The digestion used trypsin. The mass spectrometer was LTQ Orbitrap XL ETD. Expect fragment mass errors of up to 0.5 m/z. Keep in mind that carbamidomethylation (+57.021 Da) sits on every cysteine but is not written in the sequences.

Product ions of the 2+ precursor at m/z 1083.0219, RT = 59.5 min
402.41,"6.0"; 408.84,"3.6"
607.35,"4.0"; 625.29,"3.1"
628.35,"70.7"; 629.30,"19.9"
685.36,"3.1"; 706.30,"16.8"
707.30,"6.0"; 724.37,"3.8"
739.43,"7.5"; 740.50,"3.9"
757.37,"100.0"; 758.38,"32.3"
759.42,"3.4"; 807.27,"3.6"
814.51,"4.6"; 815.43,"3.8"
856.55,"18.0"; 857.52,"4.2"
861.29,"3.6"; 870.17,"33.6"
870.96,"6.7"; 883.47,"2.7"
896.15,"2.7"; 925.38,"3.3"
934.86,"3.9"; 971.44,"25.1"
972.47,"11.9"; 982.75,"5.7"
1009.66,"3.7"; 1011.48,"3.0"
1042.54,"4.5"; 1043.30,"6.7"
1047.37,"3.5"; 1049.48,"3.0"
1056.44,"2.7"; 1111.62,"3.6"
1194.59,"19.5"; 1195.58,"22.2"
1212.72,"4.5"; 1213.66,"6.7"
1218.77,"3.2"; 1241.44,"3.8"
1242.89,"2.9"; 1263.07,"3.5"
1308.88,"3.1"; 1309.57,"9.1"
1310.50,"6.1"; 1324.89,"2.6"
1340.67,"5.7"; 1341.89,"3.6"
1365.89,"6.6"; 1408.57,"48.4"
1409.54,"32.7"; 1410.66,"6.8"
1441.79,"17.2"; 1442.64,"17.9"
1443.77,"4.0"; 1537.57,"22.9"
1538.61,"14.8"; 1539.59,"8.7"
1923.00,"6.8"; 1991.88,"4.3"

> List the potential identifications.
1. [Gln->pyro-Glu]-QGEEPTVTQQLDVEPENLR 0.99

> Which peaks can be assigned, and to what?
402.41 y(3), 625.29 b(6), 628.35 y(5), 629.30 y(5) isotope, 706.30 b(7)-H2O, 724.37 b(7), 739.43 y(6)-H2O, 740.50 y(6)-H2O isotope, 757.37 y(6), 758.38 y(6) isotope, 807.27 b(8)-H2O, 856.55 y(7), 857.52 y(7) isotope, 870.17 y(15) 2+, 971.44 y(8), 972.47 y(8) isotope, 1194.59 b(11), 1195.58 y(10)-NH3, 1212.72 y(10), 1309.57 b(12), 1310.50 b(12) isotope, 1340.67 y(11), 1408.57 b(13), 1409.54 b(13) isotope, 1441.79 y(12), 1442.64 y(12) isotope, 1537.57 b(14), 1538.61 b(14) isotope

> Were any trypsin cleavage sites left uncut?
It has none.